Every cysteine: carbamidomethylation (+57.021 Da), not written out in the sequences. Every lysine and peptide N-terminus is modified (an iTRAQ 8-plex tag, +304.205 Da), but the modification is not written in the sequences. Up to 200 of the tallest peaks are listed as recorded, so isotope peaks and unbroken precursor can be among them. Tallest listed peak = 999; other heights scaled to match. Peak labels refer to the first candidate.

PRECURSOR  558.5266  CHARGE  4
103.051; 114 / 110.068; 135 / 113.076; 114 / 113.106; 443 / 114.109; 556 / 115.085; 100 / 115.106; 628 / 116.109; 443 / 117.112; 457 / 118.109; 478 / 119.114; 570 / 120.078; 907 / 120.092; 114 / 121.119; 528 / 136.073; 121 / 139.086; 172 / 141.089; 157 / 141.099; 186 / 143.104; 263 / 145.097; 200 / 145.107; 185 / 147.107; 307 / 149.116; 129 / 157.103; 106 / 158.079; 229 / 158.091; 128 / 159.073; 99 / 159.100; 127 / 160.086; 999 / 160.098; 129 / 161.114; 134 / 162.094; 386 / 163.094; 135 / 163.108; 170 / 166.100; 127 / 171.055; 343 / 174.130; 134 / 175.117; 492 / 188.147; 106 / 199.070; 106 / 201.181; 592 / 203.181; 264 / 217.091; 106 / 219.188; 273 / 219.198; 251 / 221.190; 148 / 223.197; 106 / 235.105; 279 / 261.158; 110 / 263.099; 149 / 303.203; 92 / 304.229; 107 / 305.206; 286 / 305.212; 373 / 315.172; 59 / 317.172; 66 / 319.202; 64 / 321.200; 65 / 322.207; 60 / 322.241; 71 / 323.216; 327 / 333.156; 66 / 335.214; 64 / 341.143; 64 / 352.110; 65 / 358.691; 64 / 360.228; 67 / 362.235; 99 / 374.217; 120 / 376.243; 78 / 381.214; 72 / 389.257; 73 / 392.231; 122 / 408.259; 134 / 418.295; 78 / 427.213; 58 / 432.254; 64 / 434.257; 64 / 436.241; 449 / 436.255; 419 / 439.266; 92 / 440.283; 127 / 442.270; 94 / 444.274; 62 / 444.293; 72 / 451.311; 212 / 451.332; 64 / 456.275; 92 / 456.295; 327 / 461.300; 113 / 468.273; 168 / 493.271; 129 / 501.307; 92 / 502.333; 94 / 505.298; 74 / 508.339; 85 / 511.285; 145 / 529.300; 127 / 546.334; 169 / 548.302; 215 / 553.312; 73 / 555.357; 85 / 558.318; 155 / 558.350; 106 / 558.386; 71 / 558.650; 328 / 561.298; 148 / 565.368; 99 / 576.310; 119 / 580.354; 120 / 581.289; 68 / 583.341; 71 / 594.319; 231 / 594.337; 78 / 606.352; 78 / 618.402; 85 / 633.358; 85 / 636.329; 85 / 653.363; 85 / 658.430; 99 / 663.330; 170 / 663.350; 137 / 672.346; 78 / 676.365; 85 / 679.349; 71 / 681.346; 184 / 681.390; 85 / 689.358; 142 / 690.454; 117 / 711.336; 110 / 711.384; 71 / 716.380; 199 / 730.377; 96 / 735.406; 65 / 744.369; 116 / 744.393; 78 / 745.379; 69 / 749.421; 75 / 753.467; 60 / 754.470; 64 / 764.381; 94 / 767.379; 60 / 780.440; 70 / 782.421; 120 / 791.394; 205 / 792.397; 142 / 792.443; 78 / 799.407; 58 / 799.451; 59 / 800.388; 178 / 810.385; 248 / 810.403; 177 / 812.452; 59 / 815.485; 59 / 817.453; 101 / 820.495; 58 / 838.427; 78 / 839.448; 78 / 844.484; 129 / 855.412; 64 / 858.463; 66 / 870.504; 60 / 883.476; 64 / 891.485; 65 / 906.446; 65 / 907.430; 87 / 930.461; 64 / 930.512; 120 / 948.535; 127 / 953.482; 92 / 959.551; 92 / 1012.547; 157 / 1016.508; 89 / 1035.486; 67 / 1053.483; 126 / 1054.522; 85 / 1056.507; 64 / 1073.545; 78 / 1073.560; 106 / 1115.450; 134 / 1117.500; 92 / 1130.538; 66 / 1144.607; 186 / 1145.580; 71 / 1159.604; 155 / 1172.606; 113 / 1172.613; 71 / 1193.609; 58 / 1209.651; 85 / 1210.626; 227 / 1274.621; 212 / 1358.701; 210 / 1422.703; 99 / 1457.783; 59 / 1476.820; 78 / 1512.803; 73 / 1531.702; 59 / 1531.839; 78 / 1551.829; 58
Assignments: tag reporter 113.11 | tag reporter 114.11 | tag reporter 115.11 | tag reporter 116.11 | tag reporter 117.11 | tag reporter 118.11 | tag reporter 119.11 | tag reporter 121.12 | y1-NH3+ 158.09 | y1+ 175.12 | whole tag 305.21 | a1+ 408.26 | b1+ 436.26 | b3-H2O+ 576.31 | b3+ 594.32 | b4-H2O+ 663.35 | b4+ 681.35 | y3-CH4SO+ 690.45 | precursor+++ 744.37 | y10-H2O++ 810.39 | b5+ 810.40 | y4+ 883.48 | y5-CH4SO+ 948.54 | y5+ 1012.55 | y6+ 1159.60 | y7-CH4SO+ 1210.63 | y7+ 1274.62
Rank 1: MTGSEFDFEEM[+15.9949]KR (99%)
Formula: C82[13C]14H151N23[15N]2O31S2
Theoretical neutral mass: 2230.0860 Da
Precursor error: -3.9 ppm
Bond coverage: 9 of 12
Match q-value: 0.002
Protein's organism: Mus musculus
Observed mass: 2230.077 Da

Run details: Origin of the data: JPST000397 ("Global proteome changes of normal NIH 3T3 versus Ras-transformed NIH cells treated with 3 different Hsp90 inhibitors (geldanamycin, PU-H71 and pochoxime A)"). Biological source: Mus musculus. Recorded for this sample: material: cultured fibroblast cells; time: 24 h treatment; medium: DMEM with 10% fetal bovine serum; mixed in run: normal NIH-3T3 and Ras-transformed NIH-3T3 cells treated with vehicle (DMSO), geldanamycin, PU-H71 or pochoxime A. The proteins underwent trypsin digestion. Run on TripleTOF 5600.